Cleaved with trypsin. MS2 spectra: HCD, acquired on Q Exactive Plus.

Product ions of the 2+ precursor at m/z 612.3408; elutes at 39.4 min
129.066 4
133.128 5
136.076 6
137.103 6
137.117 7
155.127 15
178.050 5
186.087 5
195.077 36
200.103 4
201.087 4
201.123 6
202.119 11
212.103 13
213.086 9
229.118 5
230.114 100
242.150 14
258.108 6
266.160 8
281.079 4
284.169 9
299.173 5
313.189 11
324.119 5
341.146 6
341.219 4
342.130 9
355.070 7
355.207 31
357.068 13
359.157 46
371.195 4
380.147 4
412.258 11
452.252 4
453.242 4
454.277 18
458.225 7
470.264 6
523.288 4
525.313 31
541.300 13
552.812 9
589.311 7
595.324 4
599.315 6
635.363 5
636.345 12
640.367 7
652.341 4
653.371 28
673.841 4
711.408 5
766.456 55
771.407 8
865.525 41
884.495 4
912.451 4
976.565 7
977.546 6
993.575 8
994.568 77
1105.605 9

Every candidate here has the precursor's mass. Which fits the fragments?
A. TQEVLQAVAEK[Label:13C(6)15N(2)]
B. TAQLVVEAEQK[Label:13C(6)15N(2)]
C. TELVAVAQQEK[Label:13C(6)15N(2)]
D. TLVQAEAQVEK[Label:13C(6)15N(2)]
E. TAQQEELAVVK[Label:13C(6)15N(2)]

TQEVLQAVAEK[Label:13C(6)15N(2)] (A).

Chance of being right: 0.99
Peaks accounted for: 137.117: y1-H2O, 155.127: y1, 200.103: internal QA, 201.087: internal AE, 201.123: internal EV-CO, 202.119: a2, 212.103: b2-H2O, 213.086: b2-NH3, 229.118: internal EV, 230.114: b2, 242.150: internal LQ, 258.108: internal QE, 266.160: y2-H2O, 284.169: y2, 299.173: internal QAV, 313.189: internal LQA, 341.146: b3-H2O, 341.219: internal VLQ, 342.130: b3-NH3, 355.207: y3, 359.157: b3, 371.195: internal AVAE, 412.258: internal VLQA, 454.277: y4, 458.225: b4, 470.264: internal QEVL, 525.313: y5, 552.812: y10-H2O(2+), 635.363: y6-H2O, 636.345: y6-NH3, 653.371: y6, 766.456: y7, 865.525: y8, 976.565: y9-H2O, 977.546: y9-NH3, 994.568: y9, 1105.605: y10-NH3